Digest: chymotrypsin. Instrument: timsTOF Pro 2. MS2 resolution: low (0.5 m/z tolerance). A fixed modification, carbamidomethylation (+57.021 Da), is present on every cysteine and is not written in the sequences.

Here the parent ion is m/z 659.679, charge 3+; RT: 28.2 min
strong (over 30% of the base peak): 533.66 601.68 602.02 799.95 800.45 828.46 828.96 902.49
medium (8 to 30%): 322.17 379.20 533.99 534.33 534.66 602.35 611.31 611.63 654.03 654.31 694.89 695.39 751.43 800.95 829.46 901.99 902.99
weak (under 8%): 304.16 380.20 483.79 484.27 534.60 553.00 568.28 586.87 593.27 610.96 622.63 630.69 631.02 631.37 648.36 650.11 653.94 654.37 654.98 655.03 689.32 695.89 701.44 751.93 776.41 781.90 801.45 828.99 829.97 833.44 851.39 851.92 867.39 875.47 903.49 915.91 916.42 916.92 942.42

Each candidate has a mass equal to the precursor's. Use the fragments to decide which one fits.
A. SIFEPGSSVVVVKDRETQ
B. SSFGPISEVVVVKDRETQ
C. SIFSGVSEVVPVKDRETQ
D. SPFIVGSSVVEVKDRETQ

Option B, SSFGPISEVVVVKDRETQ.

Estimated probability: 99%
Peak annotations: b_3-H2O = 304.16; b_3 = 322.17; b_4 = 379.20; b_4 13C = 380.20; y_14+++ = 533.99; y_10++ = 586.87; b_12++ = 601.68; b_17+++ = 611.31; y_5 = 648.36; precursor-H2O+++ = 654.03; y_12++ = 694.89; y_13++ = 751.43; y_6 = 776.41; y_14++ = 799.95; y_15++ = 828.46; y_7 = 875.47; y_16++ = 901.99